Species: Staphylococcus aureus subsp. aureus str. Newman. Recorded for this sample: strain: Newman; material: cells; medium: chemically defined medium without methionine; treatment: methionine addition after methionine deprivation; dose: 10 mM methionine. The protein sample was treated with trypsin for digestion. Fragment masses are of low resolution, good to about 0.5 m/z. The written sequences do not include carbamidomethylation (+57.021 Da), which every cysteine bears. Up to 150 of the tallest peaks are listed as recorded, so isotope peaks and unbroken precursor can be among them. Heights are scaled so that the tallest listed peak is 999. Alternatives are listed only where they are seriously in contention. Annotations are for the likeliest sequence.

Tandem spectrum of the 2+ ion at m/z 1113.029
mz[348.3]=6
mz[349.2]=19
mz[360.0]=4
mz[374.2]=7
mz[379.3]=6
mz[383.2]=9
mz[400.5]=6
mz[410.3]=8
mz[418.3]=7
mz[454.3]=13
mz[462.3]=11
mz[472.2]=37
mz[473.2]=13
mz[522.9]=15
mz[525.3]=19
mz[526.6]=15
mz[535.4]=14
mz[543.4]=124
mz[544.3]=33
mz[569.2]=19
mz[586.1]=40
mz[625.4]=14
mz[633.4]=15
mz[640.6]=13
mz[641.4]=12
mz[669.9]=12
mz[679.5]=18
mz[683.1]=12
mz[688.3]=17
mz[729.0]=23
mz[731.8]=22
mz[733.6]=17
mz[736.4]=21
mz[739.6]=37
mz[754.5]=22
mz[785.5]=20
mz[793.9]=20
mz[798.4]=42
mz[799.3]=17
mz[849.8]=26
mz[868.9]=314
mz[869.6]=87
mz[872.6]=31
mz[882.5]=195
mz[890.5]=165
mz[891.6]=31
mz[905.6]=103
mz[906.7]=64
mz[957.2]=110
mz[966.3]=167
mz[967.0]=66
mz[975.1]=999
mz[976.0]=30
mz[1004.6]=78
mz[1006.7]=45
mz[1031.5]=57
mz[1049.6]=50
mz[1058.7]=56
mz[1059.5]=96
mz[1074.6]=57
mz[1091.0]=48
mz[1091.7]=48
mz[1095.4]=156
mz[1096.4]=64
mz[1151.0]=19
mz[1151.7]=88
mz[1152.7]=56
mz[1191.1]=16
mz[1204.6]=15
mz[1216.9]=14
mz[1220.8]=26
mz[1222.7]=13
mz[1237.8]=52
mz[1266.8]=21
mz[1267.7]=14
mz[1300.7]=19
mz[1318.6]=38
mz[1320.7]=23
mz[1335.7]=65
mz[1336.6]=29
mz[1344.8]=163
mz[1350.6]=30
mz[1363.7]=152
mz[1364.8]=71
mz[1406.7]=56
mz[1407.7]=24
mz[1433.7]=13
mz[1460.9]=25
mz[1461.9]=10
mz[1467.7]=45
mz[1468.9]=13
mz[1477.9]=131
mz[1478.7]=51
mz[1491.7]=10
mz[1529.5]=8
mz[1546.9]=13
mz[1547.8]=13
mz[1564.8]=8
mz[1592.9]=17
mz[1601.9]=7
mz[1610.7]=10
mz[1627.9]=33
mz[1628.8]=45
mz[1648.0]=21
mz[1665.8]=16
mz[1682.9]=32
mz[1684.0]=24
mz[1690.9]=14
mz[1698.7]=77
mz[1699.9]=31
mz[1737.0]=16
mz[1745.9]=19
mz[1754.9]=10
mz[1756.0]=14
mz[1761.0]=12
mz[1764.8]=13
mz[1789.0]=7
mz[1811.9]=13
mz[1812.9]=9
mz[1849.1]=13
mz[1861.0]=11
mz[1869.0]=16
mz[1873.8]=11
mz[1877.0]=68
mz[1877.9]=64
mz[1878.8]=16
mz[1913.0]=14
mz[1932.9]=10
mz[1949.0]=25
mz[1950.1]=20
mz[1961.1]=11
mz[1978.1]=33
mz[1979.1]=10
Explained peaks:
  543.4 y4
  890.5 y7 +PNK[+8.0142]
  1004.6 y8 +N
  1151.7 y9 +F
  1266.8 y10 +D
  1363.7 y11 +P
  1477.9 y12 +N
  739.6 y12^2
  868.9 y15^2 +GSD
  1949.0 y17 +PD
  975.1 y17^2
  1031.5 y18^2 +L
  1074.6 b10
  1335.7 b12 +FN
  1682.9 b15 +PNK[+8.0142]
  872.6 y7-H2O
  966.3 y17-H2O^2
  472.2 b4-NH3
  1318.6 b12-NH3
  473.2 b4-NH3 M+1
  544.3 y4 M+1
  891.6 y7 M+1
  1152.7 y9 M+1
  1267.7 y10 M+1
  1336.6 b12 M+1
  1364.8 y11 M+1
  1478.7 y12 M+1
  1684.0 b15 M+1
  1950.1 y17 M+1
Assignment: YLPDGSDNPDFNPNK[+8.0142]PQYK[+8.0142] (confidence 99%)
Modifications: a heavy SILAC label on K15 and a heavy SILAC label on K19 | Chemical formula: C87[13C]12H141N21[15N]4O33 | Calculated monoisotopic mass: 2224.0408 Da | Bonds covered: 10 of 18 | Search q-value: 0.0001 | Organism: Staphylococcus aureus | Measured neutral mass: 2224.043 Da